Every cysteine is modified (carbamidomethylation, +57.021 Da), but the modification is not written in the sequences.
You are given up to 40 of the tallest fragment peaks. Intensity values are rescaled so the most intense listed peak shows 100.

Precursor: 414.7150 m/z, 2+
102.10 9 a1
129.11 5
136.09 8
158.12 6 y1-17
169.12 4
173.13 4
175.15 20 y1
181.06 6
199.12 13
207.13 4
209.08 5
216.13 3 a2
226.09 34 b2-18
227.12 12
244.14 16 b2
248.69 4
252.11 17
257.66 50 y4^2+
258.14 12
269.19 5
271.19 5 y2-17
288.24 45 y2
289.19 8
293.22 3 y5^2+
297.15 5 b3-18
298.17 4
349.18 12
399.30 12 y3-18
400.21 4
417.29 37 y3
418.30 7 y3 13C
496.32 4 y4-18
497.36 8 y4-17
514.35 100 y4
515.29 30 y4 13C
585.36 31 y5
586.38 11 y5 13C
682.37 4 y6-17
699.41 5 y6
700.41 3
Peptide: ENAPELR (prob. 0.99)
Modified residues: none | Molecular formula: C34H57N11O13 | Mass error: +2.1 ppm | Share of listed intensity explained: 77% | Bond coverage: 6 of 6 | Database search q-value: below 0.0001 | Protein: 50S ribosomal protein L15e (Nmar_1254, A9A1H1) | Location: 18-24

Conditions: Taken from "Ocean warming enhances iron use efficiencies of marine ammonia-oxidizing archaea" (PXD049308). The sample analysed here came from Nitrosopumilus maritimus SCM1. Sample conditions: strain: SCM1; material: whole cells; medium: trace metal clean medium with 1 mM ammonia. Protease used: trypsin. These spectra were measured on Orbitrap Fusion. Expect fragment mass errors of up to 0.5 m/z.